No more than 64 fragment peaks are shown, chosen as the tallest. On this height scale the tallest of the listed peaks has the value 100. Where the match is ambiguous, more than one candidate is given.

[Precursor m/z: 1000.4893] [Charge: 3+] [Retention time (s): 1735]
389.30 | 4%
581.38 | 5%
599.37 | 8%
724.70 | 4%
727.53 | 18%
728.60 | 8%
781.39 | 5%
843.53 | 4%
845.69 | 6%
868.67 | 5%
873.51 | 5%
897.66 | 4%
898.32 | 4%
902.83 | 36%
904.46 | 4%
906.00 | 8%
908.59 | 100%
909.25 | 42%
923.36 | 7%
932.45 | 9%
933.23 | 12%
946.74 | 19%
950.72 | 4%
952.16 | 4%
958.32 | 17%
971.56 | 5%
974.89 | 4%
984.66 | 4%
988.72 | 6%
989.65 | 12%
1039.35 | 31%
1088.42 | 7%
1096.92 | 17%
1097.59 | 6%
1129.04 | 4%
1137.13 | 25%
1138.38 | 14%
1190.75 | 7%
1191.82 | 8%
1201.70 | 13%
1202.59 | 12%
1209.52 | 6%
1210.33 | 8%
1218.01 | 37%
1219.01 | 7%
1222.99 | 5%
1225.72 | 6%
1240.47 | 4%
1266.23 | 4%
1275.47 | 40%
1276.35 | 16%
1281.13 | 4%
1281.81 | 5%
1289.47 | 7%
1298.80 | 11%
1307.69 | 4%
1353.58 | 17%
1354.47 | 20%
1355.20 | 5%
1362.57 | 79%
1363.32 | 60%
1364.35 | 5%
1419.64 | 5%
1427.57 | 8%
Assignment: YIC(cam)ENQDSISSKLKE(me)C(cam)C(cam)E(me)KPLLEK
Reliability: speculative, 30%
Alternatives: YIC(cam)ENQDSISSK(me)LKEC(cam)C(cam)E(me)KPLLEK (speculative, 20%); YIC(cam)ENQDSISSKLK(me)EC(cam)C(cam)E(me)KPLLEK (speculative, 10%); YIC(cam)ENQDSISSK(me)LKE(me)C(cam)C(cam)EKPLLEK (speculative, 5%); anything else (speculative, 35%)
The doubt is over which residue is modified.
Peak annotations under the best match: 908.59 y22+++; 1362.57 b22++ or y22++; 909.25 b22+++; 1218.01 y20++; 1039.35 y17++; 1137.13 b18++; 727.53 y6; 1096.92 y18++; 599.37 y5; 1210.33 b10; 728.60 y6 isotope; 923.36 b7; 1190.75 y9; 581.38 y5-H2O; 389.30 y3

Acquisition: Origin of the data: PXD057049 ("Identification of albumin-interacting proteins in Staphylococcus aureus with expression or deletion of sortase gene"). Taxon: Staphylococcus aureus. Sample details: genotype: srtA deletion; treatment: albumin bait; extract: albumin pull-down. Proteolysis was carried out with trypsin. Mass spectrometer LTQ Orbitrap Elite, fragmentation CID. Expect fragment mass errors of up to 0.5 m/z.